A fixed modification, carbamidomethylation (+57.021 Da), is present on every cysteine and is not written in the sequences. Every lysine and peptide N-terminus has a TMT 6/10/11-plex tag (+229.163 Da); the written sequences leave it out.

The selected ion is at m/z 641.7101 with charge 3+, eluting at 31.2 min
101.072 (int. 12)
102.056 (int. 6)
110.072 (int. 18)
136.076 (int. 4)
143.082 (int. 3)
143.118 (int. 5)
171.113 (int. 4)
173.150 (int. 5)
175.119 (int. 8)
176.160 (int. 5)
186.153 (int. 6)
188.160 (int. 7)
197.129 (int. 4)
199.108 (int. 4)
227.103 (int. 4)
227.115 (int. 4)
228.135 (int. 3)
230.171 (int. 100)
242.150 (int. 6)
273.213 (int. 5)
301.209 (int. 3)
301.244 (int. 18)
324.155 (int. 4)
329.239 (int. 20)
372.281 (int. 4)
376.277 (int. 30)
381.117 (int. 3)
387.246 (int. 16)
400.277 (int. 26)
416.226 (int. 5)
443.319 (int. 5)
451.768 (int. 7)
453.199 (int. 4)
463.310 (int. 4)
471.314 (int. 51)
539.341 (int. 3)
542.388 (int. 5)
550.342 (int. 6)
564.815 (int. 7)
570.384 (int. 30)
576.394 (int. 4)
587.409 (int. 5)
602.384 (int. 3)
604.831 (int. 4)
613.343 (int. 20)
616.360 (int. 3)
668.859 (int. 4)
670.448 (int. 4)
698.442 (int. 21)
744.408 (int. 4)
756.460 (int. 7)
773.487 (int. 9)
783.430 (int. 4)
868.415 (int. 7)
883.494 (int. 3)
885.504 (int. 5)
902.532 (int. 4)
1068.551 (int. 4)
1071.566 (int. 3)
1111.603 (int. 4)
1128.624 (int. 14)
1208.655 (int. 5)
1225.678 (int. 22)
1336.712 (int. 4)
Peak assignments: 376.277 [y1], 773.487 [y5], 387.246 [y5++], 902.532 [y6], 451.768 [y6++], 1128.624 [y8], 564.815 [y8++], 1225.678 [y9], 613.343 [y9++], 329.239 [b1], 400.277 [b2], 471.314 [b3], 570.384 [b4], 698.442 [b5], 602.384 [y3-NH3], 756.460 [y5-NH3], 885.504 [y6-NH3], 1111.603 [y8-NH3], 1208.655 [y9-NH3], 604.831 [y9-NH3++], 1336.712 [y10-NH3], 668.859 [y10-NH3++], 301.244 [a1], 372.281 [a2], 443.319 [a3], 542.388 [a4], 670.448 [a5], 143.082 [internal AA], 143.118 [internal AV-CO], 171.113 [internal AV], 199.108 [internal PE-CO], 227.103 [internal PE], 228.135 [internal VQ], 242.150 [internal AAV], 324.155 [internal PPE], 453.199 [internal PPEE], 101.072 [immonium Q], 102.056 [immonium E], 230.171 [whole tag]
Candidates:
1) VAAVQPPEEGPSRK	0.99
Theoretical neutral mass: 1922.0991 Da; Mass error: +4.9 ppm; Explained intensity: 80%; Cleavages seen: 9 of 13; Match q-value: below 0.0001; From protein: Eukaryotic translation initiation factor 4B (Eif4b, Q8BGD9); Residues: 512-525; Observed mass: 1922.108 Da; Order not fixed by the main ion series: P7-E8, G10-R13

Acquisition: Sample from Mus musculus. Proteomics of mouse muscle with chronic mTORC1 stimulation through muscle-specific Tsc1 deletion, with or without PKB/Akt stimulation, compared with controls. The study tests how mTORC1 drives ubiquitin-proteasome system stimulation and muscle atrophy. Recorded for this sample: material: skeletal muscle. The digest was prepared with trypsin. Note that the instrument was Q Exactive HF.